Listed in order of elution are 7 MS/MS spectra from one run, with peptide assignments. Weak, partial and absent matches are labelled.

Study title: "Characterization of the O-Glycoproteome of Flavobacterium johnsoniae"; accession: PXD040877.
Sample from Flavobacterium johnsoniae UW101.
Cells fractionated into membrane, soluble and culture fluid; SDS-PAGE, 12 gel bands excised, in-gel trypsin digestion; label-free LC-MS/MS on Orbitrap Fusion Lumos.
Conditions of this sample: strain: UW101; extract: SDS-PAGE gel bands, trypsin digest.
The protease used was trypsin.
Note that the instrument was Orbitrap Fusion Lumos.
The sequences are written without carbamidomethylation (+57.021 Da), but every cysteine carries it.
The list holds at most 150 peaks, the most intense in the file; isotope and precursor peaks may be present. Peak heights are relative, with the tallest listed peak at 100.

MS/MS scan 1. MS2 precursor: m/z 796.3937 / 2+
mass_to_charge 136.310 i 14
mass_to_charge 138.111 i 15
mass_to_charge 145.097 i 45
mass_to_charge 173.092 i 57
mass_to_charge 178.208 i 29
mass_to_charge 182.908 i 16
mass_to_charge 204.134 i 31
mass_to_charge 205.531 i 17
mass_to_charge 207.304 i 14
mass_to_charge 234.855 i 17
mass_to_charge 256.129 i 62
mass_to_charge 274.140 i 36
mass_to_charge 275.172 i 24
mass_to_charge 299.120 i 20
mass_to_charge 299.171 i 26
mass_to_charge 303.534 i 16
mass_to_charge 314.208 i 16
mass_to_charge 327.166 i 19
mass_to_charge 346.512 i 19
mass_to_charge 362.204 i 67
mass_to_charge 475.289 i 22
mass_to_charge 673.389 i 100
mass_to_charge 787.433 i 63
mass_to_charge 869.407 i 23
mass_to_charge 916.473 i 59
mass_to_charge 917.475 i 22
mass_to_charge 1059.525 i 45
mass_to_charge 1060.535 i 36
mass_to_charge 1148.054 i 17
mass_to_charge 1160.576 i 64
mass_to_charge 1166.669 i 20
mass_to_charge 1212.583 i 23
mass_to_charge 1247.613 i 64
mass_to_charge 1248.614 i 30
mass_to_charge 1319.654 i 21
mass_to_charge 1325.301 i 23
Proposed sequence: TATASTE(+14.02)ENPTLSAGK
Match confidence: 90%
Runners-up: n/a
Annotated peaks:
145.097,a2
173.092,b2
204.134,y2
256.129,b3-H2O
274.140,b3
275.172,y3
327.166,b4-H2O
362.204,y4
475.289,y5
673.389,y7
787.433,y8
916.473,y9
917.475,y9 13C
1059.525,y10
1060.535,y10 13C
1160.576,y11
1212.583,b12-H2O
1247.613,y12
1248.614,y12 13C

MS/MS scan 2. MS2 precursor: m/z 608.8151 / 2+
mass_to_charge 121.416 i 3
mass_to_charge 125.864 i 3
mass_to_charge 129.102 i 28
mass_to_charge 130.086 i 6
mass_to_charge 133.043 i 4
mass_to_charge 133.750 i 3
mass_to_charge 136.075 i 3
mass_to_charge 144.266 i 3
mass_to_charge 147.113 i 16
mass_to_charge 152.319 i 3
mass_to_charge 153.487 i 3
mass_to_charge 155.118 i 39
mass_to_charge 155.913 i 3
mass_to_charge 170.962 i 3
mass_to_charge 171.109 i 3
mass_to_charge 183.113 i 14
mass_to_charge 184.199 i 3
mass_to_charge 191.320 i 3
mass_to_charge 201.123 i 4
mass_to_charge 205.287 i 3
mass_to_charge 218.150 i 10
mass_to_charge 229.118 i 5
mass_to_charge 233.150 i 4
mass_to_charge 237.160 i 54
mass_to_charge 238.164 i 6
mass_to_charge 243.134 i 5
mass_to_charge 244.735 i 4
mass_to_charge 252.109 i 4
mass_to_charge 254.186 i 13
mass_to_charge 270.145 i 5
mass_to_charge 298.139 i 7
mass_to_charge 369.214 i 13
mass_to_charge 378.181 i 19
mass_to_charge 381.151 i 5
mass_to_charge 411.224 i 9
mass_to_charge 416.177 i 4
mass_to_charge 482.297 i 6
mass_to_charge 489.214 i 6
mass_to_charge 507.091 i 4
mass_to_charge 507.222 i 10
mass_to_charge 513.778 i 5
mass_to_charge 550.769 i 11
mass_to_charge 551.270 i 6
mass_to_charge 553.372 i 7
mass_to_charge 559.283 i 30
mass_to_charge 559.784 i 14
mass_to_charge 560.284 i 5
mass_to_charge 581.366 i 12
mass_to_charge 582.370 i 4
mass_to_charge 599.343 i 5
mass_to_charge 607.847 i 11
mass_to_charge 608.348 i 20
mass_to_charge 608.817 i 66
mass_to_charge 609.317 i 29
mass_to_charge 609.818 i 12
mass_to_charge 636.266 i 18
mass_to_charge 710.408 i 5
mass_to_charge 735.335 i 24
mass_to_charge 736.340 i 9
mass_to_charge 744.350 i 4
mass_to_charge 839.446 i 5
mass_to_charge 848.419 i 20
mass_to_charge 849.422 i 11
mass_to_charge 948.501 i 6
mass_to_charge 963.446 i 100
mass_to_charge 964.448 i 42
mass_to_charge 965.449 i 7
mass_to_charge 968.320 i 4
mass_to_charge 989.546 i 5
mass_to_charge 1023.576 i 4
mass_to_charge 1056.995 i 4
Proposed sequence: (+26.02)-VKDLVEECAK
Match confidence: 85%
Runners-up: n/a
Annotated peaks:
129.102,y1-H2O
130.086,y1-NH3
133.043,imm(C(cam))
147.113,y1
201.123,y2-NH3
218.150,y2
229.118,int. DL
237.160,b2-NH3
238.164,b2-NH3 13C
254.186,b2
369.214,b3
378.181,y3
411.224,b7-H2O(2+)
482.297,b4
489.214,y4-H2O
507.222,y4
553.372,a5
581.366,b5
582.370,b5 13C
608.817,precursor(2+)
609.317,precursor(2+) 13C
609.818,precursor(2+) 13C2
636.266,y5
710.408,b6
735.335,y6
736.340,y6 13C
839.446,b7
848.419,y7
849.422,y7 13C
963.446,y8
964.448,y8 13C
965.449,y8 13C2

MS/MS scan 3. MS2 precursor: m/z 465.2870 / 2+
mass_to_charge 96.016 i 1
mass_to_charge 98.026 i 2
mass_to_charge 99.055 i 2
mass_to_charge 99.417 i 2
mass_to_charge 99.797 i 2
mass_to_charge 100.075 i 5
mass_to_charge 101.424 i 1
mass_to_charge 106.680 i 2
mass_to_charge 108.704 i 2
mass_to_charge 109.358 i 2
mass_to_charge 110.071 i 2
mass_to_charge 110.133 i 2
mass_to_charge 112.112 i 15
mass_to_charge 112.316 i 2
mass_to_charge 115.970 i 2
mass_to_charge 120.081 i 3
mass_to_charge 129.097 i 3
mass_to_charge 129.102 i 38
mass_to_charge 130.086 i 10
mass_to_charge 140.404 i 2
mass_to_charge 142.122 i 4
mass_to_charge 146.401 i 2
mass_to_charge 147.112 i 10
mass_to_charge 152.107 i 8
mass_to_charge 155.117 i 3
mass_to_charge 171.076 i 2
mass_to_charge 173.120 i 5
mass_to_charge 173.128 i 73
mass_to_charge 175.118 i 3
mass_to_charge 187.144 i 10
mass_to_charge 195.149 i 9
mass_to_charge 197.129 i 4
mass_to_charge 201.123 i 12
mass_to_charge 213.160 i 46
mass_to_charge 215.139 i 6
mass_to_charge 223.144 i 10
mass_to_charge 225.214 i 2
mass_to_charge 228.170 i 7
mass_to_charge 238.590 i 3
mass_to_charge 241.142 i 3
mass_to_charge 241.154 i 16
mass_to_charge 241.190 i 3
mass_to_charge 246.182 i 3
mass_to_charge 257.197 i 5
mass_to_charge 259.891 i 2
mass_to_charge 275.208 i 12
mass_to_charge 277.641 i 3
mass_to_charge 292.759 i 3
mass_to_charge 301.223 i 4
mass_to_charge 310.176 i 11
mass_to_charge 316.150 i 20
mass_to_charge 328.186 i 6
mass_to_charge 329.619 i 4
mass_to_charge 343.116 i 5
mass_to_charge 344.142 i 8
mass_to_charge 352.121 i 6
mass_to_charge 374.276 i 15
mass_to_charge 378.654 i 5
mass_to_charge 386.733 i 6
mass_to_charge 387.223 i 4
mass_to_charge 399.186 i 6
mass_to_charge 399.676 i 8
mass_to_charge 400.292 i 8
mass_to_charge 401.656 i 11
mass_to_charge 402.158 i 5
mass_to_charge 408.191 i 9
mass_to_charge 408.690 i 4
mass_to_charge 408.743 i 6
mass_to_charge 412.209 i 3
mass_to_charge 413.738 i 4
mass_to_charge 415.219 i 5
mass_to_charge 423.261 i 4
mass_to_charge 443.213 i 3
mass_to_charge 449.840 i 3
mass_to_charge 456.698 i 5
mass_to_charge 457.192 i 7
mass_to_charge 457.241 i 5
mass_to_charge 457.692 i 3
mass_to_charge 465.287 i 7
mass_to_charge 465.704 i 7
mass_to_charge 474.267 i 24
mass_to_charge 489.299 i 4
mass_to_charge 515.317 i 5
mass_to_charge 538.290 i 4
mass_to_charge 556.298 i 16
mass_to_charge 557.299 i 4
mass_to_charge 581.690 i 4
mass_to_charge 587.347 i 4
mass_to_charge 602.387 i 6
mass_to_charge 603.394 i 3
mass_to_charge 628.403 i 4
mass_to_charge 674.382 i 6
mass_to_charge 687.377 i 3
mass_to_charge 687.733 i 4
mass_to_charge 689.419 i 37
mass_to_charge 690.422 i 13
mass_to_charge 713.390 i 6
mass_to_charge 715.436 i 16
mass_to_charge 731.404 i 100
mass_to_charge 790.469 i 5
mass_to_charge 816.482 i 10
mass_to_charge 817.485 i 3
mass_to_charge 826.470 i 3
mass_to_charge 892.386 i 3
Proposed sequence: (+26.02)-LTSLDVKK
Match confidence: 70%
Runners-up: n/a
Annotated peaks:
112.112,a1
129.102,y1-H2O
130.086,y1-NH3
147.112,y1
213.160,a2
223.144,b2-H2O
241.154,b2
257.197,y2-H2O
275.208,y2
310.176,b3-H2O
316.150,int. SLD
328.186,b3
374.276,y3
386.733,y7-H2O(2+)
387.223,y7-NH3(2+)
415.219,int. SLDV
423.261,b4-H2O
465.287,precursor(2+)
489.299,y4
538.290,b5-H2O
556.298,b5
557.299,b5 13C
602.387,y5
603.394,y5 13C
689.419,y6
690.422,y6 13C
790.469,y7

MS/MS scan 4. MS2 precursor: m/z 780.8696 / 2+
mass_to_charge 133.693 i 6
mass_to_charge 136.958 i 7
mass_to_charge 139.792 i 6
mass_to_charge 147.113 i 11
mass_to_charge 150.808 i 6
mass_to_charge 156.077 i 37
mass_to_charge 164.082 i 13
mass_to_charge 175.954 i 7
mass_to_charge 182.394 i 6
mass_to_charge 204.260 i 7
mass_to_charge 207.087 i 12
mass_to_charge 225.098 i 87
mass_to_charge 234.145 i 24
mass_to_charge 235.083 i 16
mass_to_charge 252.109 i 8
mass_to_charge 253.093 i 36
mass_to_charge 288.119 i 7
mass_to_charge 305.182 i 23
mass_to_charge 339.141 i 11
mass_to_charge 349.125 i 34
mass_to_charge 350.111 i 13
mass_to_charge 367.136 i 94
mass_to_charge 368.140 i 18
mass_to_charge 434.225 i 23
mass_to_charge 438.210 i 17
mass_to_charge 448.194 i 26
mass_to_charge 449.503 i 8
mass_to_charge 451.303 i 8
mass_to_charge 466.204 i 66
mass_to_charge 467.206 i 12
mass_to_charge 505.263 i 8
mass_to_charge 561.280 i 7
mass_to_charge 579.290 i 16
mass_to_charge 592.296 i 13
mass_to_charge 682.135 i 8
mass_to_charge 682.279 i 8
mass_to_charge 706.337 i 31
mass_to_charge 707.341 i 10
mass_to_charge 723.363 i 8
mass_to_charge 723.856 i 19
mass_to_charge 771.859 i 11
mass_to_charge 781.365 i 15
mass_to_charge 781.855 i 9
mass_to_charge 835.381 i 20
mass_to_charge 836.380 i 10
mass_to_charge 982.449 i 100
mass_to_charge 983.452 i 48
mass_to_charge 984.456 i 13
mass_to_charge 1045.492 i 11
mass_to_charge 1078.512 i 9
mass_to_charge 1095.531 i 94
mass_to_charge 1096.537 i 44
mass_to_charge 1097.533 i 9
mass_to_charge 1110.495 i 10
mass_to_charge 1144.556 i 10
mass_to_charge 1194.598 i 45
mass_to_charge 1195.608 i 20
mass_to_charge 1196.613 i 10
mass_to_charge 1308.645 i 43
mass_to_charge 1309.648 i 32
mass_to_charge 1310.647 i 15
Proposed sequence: N(+0.98)HNVIFENSAEASK
Match confidence: 98%
Runners-up: n/a
Annotated peaks:
147.113,y1
225.098,a2
234.145,y2
235.083,b2-H2O
252.109,int. HN
253.093,b2
288.119,int. SAE
305.182,y3
339.141,a3
349.125,b3-H2O
350.111,b3-NH3
367.136,b3
368.140,b3 13C
434.225,y4
438.210,a4
448.194,b4-H2O
466.204,b4
467.206,b4 13C
505.263,y5
561.280,b5-H2O
579.290,b5
592.296,y6
706.337,y7
707.341,y7 13C
771.859,precursor-H2O(2+)
835.381,y8
836.380,y8 13C
982.449,y9
983.452,y9 13C
984.456,y9 13C2
1078.512,y10-NH3
1095.531,y10
1096.537,y10 13C
1097.533,y10 13C2
1110.495,b10-NH3
1194.598,y11
1195.608,y11 13C
1196.613,y11 13C2
1308.645,y12
1309.648,y12 13C
1310.647,y12 13C2

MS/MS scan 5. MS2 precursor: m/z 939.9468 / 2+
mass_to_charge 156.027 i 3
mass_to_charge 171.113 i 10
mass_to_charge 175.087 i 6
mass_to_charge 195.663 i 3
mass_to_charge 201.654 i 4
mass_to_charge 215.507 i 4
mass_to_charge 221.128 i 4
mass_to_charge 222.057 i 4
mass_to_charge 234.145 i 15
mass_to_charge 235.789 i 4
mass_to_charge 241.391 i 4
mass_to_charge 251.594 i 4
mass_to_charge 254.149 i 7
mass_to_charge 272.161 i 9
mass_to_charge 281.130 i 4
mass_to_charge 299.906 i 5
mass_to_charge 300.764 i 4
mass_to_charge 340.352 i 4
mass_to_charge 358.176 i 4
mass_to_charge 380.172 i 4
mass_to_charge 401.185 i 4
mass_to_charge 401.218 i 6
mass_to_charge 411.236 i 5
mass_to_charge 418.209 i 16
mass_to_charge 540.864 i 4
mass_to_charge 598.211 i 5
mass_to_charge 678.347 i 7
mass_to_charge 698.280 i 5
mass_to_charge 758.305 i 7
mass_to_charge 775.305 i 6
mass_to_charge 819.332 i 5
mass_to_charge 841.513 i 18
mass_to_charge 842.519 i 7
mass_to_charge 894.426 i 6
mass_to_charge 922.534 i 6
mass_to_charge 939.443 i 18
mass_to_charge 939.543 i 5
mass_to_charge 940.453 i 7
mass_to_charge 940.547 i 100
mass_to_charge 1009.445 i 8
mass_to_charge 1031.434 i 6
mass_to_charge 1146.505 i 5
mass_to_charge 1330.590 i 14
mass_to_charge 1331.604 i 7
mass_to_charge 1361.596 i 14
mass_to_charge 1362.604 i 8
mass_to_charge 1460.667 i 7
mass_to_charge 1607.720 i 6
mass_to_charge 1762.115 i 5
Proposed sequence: AVTFVTNHDTDEIW(+15.99)SK
Match confidence: 75%
Runners-up: n/a
Annotated peaks:
171.113,b2
234.145,y2
254.149,b3-H2O
272.161,b3
401.218,b4-H2O
418.209,y3-H2O
678.347,y5
894.426,y7
1009.445,y8
1146.505,y9
1330.590,b12
1331.604,b12 13C
1361.596,y11
1362.604,y11 13C
1460.667,y12
1607.720,y13

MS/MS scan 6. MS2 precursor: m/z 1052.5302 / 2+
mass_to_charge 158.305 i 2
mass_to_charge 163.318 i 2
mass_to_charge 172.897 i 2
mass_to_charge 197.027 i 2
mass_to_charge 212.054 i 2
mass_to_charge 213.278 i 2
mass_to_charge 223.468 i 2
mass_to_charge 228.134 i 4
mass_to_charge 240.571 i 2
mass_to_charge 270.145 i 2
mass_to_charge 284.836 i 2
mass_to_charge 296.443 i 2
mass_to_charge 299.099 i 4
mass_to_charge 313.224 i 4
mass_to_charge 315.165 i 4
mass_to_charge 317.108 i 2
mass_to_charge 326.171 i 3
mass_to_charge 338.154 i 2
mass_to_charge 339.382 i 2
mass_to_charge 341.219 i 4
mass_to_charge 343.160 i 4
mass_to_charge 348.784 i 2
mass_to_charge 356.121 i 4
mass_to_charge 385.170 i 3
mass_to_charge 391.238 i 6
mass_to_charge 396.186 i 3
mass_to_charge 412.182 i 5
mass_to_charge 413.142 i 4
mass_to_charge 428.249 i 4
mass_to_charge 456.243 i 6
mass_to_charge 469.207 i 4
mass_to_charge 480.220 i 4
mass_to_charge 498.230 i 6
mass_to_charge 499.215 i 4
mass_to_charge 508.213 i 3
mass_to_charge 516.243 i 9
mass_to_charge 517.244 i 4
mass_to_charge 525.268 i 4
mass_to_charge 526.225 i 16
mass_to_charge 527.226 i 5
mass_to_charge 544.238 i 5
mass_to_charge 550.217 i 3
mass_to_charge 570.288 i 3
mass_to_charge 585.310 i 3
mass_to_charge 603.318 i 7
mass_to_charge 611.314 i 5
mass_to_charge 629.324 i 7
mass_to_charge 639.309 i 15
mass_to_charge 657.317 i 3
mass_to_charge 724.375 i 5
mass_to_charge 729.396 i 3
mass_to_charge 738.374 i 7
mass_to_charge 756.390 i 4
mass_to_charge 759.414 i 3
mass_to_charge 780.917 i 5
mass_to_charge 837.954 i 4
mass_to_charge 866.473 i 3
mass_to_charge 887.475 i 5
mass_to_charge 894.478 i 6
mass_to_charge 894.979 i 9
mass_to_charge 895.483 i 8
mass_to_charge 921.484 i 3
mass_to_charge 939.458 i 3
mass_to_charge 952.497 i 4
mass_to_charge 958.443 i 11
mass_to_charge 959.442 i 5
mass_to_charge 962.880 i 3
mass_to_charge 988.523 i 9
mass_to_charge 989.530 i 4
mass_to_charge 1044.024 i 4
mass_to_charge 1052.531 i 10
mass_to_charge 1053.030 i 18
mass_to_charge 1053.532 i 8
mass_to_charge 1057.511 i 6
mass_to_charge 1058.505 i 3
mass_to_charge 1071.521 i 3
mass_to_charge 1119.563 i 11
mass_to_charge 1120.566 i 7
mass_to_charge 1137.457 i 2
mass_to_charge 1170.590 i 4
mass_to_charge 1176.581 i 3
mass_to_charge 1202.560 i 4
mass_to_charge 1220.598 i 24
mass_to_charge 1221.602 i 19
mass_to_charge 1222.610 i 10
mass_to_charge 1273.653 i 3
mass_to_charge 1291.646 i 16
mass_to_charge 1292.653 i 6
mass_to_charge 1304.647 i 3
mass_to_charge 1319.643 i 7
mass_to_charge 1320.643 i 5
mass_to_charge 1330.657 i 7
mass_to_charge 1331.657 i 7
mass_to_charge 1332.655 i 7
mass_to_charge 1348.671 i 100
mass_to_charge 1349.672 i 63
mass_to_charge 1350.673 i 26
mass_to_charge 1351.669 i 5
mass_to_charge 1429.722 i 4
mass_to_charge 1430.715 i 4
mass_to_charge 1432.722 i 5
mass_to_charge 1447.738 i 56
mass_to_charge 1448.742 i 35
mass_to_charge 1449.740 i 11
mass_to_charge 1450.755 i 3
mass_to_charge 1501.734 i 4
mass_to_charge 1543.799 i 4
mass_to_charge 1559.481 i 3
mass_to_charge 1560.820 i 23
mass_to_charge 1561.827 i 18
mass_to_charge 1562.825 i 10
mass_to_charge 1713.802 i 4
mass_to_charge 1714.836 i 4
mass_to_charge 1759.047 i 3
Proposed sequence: GGSN(+0.98)GGLLVGATMTQRPDLMK
Match confidence: 95%
Runners-up: n/a
Annotated peaks:
228.134,int. GGL
299.099,b4-H2O
317.108,b4
326.171,int. PDL
341.219,int. GGLL
343.160,int. N(+0.98)GGL
356.121,b5-H2O
391.238,y3
413.142,b6-H2O
516.243,a7
517.244,a7 13C
526.225,b7-H2O
527.226,b7-H2O 13C
544.238,b7
585.310,y5-H2O
603.318,y5
629.324,a8
639.309,b8-H2O
657.317,b8
724.375,y13(2+)
738.374,b9-H2O
756.390,b9
759.414,y6
780.917,y14(2+)
887.475,y7
894.478,y17(2+)
894.979,y17(2+) 13C
895.483,y17(2+) 13C2
988.523,y8
989.530,y8 13C
1044.024,precursor-NH3(2+)
1052.531,precursor(2+)
1053.030,precursor(2+) 13C
1053.532,precursor(2+) 13C2
1119.563,y9
1120.566,y9 13C
1220.598,y10
1221.602,y10 13C
1222.610,y10 13C2
1273.653,y11-H2O
1291.646,y11
1292.653,y11 13C
1330.657,y12-H2O
1331.657,y12-H2O 13C
1332.655,y12-H2O 13C2
1348.671,y12
1349.672,y12 13C
1350.673,y12 13C2
1351.669,y12 13C3
1429.722,y13-H2O
1430.715,y13-H2O 13C
1447.738,y13
1448.742,y13 13C
1449.740,y13 13C2
1450.755,y13 13C3
1501.734,b16
1543.799,y14-NH3
1560.820,y14
1561.827,y14 13C
1562.825,y14 13C2
1713.802,b18

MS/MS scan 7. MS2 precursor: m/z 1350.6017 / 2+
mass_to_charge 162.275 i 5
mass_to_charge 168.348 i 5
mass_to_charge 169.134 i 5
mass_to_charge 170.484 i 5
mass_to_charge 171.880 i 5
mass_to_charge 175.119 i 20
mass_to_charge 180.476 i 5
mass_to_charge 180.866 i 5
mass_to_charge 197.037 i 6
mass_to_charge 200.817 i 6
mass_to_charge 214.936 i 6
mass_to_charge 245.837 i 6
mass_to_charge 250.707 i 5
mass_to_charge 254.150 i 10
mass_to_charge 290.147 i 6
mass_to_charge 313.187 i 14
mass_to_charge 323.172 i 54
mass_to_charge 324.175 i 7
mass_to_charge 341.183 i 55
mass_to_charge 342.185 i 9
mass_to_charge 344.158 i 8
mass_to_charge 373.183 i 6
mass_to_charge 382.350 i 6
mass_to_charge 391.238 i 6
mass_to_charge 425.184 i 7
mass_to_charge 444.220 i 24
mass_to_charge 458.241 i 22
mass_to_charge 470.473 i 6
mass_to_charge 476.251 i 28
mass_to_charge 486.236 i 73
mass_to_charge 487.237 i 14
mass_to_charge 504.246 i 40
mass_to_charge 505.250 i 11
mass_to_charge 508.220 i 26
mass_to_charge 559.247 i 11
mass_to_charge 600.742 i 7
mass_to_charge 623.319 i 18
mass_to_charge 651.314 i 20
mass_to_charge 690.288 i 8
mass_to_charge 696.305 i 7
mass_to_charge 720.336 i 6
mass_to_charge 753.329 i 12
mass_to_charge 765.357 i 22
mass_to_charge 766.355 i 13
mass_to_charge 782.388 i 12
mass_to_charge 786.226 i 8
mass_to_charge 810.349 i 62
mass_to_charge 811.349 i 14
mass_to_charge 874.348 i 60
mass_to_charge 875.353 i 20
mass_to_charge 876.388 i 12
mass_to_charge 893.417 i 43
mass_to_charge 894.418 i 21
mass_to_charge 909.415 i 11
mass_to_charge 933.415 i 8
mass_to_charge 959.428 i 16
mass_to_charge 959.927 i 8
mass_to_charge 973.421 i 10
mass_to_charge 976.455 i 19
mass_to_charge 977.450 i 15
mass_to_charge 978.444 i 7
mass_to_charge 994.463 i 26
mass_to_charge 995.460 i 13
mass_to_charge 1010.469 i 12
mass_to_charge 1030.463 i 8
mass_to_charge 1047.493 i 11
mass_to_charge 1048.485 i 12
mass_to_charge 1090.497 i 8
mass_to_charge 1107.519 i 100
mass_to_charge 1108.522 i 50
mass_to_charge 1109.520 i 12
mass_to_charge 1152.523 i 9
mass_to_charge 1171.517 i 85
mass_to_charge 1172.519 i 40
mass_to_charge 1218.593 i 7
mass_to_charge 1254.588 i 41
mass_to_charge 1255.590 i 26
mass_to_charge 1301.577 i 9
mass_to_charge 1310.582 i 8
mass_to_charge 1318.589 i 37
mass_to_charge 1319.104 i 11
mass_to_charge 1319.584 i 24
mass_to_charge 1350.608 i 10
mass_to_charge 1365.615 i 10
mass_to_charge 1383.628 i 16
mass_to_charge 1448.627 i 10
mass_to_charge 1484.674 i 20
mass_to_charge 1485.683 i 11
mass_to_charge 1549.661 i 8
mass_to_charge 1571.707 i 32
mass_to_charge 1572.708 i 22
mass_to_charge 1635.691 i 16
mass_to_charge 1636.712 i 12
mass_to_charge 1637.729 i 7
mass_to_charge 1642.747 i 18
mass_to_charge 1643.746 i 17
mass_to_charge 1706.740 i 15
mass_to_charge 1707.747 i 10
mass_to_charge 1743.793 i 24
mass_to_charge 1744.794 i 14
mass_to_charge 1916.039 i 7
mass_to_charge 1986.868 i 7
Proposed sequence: (+26.02)-LGGSYFNQTASTEFPTVGGHDAM(+15.99)DR
Match confidence: 90%
Runners-up: n/a
Annotated peaks:
169.134,a2
175.119,y1
254.150,b3
290.147,y2
313.187,a4
323.172,b4-H2O
324.175,b4-H2O 13C
341.183,b4
342.185,b4 13C
344.158,int. NQT
373.183,y3-CH4SO
425.184,int. YFN
444.220,y4-CH4SO
476.251,a5
486.236,b5-H2O
487.237,b5-H2O 13C
504.246,b5
505.250,b5 13C
508.220,y4
559.247,y5-CH4SO
623.319,a6
651.314,b6
696.305,y6-CH4SO
753.329,y7-CH4SO
765.357,b7
766.355,b7 13C
810.349,y8-CH4SO
811.349,y8-CH4SO 13C
874.348,y8
875.353,y8 13C
876.388,b8-NH3
893.417,b8
894.418,b8 13C
909.415,y9-CH4SO
959.428,y18-H2O(2+)
959.927,y18-H2O(2+) 13C
973.421,y9
976.455,b9-H2O
977.450,b9-H2O 13C
994.463,b9
995.460,b9 13C
1010.469,y10-CH4SO
1047.493,b10-H2O
1107.519,y11-CH4SO
1108.522,y11-CH4SO 13C
1109.520,y11-CH4SO 13C2
1152.523,b11
1171.517,y11
1172.519,y11 13C
1254.588,y12-CH4SO
1255.590,y12-CH4SO 13C
1318.589,y12
1319.584,y12 13C
1350.608,precursor(2+)
1383.628,y13-CH4SO
1484.674,y14-CH4SO
1485.683,y14-CH4SO 13C
1571.707,y15-CH4SO
1572.708,y15-CH4SO 13C
1642.747,y16-CH4SO
1643.746,y16-CH4SO 13C
1706.740,y16
1707.747,y16 13C
1743.793,y17-CH4SO
1744.794,y17-CH4SO 13C